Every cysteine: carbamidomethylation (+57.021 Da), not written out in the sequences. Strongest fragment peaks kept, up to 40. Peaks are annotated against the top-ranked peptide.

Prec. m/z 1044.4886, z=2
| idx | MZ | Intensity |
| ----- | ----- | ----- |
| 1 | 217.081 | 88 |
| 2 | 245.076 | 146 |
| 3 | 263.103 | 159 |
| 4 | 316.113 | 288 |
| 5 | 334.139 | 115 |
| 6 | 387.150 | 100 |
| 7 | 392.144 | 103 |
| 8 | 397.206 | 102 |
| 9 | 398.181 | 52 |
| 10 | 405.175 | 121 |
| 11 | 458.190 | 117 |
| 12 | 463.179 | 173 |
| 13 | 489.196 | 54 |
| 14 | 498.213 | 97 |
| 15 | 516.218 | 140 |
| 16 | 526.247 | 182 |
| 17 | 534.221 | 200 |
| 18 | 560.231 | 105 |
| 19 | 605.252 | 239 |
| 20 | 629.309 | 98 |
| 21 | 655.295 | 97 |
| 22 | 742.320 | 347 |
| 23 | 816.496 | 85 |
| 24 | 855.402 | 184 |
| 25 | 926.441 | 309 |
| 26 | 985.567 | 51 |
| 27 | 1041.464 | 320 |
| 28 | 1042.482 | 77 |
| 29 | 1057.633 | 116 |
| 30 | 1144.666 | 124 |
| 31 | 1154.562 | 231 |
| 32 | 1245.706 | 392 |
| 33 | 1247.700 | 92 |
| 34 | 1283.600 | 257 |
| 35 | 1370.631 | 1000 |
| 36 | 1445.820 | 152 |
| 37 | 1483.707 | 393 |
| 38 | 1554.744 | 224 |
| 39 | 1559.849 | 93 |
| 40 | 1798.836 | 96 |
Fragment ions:
397.21	y3
526.25	y4
655.30	y5
742.32	y6
855.40	y7
926.44	y8
1041.46	y9
1154.56	y10
1283.60	y11
1370.63	y12
1483.71	y13
1554.74	y14
1798.84	y16
405.18	b4
534.22	b5
605.25	b6
217.08	int. SE
245.08	int. DE
263.10	int. FD
316.11	int. DEA
334.14	int. AFD
392.14	int. FDE
463.18	int. AFDE
Assignment: AAFDEAISELDALSEESYK
Certainty: 0.99
PTMs: none
Theoretical neutral mass: 2086.9583 Da
Bond coverage: 14 of 18
Organism: Mytilus edulis
Observed mass: 2086.963 Da
Stretches of unproven order: A1-F3, S17-K19

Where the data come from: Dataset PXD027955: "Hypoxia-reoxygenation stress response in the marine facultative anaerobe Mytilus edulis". The sample under study is from Mytilus edulis. Proteins were subjected to digestion with trypsin. Spectrometer: Q Exactive.